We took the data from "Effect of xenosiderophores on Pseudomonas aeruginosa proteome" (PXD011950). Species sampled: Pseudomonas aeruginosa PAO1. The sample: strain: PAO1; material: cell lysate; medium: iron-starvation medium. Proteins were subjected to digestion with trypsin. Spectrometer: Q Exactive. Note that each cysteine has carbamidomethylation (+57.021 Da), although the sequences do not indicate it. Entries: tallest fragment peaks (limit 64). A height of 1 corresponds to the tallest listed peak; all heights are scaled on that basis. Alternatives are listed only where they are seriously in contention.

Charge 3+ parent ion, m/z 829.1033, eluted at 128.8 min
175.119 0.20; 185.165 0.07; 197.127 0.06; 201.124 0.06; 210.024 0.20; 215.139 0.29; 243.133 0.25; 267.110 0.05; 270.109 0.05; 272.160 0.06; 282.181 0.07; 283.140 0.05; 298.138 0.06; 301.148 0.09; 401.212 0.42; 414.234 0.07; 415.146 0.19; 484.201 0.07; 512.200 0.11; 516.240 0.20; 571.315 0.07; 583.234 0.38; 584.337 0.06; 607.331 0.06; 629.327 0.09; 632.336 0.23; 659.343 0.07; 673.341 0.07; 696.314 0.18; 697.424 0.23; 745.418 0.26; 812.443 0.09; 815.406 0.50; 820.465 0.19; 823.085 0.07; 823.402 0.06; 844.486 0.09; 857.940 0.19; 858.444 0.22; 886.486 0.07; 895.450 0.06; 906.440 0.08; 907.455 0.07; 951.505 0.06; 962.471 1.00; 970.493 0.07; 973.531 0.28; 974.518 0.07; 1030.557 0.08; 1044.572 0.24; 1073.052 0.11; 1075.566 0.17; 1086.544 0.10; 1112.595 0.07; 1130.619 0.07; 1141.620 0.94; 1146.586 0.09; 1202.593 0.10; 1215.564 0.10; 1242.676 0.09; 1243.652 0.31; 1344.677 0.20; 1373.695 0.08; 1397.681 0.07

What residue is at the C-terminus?
Arginine, symbol R.

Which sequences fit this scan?
KGDIVAIDGKDMTPAEVLTELNR
Reliability: very high, 99%

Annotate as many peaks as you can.
175.12: y_1
283.14: b_3-H2O
298.14: int. PAE
301.15: b_3
414.23: b_4
571.32: y_10(2+)
584.34: b_6
632.34: y_5
697.42: b_7
745.42: y_6
812.44: b_8
823.09: parent-H2O(3+)
844.49: y_7
973.53: y_8
1044.57: y_9
1112.60: b_11
1141.62: y_10
1242.68: y_11
1243.65: b_12
1344.68: b_13
1373.70: y_12

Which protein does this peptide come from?
Argininosuccinate synthase (argG, Q9HY84), residues 228 to 250.